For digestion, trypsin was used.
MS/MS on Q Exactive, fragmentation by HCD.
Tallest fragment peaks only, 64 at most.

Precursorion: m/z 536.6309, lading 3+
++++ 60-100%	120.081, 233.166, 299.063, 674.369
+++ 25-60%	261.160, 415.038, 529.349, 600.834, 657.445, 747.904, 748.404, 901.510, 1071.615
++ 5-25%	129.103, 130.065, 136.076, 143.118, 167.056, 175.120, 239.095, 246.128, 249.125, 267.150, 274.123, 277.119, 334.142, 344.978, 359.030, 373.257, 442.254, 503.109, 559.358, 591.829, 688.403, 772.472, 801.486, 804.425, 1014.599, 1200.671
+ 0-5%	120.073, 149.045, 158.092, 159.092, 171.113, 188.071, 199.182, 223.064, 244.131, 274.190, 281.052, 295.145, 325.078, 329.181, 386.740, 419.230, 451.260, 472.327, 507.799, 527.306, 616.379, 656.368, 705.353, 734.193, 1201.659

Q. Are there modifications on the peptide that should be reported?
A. No reportable modification.

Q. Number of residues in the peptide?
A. 14 residues long.

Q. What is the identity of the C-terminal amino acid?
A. R = arginine.

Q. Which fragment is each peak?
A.
y1+ 175.120
y2+ 274.190
y3+ 373.257
y4+ 472.327
y5+ 529.349
y6+ 657.445
y7+ 772.472
y7++ 386.740
y8+ 901.510
y8++ 451.260
y9+ 1014.599
y9++ 507.799
y10+ 1071.615
y11+ 1200.671
y11++ 600.834
y12++ 674.369
y13++ 747.904
b2+ 261.160
y1-NH3+ 158.092
y8-H2O++ 442.254
y10-H2O++ 527.306
y11-H2O++ 591.829
a2+ 233.166
internal GL-CO 143.118
internal GL 171.113
internal DK 244.131
internal FE-CO 249.125
internal FF-CO 267.150
internal FE 277.119
internal FF 295.145
internal FEG 334.142
imm. F 120.081
y13++ isotope 748.404

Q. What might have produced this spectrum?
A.
* LFFEGLEDKGVVVR: 99%

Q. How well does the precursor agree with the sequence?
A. Calculated m/z: 536.6312; error: -0.6 ppm.

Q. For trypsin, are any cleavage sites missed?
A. Missed cleavages: 1; C-terminal to K9.